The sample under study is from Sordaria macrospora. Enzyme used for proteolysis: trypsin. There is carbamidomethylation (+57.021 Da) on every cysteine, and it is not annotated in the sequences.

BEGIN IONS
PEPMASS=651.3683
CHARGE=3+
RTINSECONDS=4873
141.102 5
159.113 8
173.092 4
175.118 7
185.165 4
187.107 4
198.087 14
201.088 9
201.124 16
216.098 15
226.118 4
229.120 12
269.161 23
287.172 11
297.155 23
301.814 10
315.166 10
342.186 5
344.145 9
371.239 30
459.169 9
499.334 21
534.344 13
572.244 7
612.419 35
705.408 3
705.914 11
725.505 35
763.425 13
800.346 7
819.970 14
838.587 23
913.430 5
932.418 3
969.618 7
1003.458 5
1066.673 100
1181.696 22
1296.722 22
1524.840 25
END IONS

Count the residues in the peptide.
18 amino acid residues.

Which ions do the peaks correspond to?
159.113 = int. SV-CO; 175.118 = y1; 187.107 = int. SV; 198.087 = b3-H2O; 201.124 = int. ID-CO; 216.098 = b3; 229.120 = int. ID; 287.172 = a4; 297.155 = b4-H2O; 315.166 = b4; 342.186 = int. PML; 344.145 = int. DLD; 371.239 = y3; 459.169 = int. DLDD; 499.334 = y4; 612.419 = y5; 705.408 = y12^2; 725.505 = y6; 838.587 = y7; 969.618 = y8; 1066.673 = y9; 1181.696 = y10; 1296.722 = y11; 1524.840 = y13

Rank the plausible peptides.
AGSVIDLDDPMLILKPVR (prob. 99%)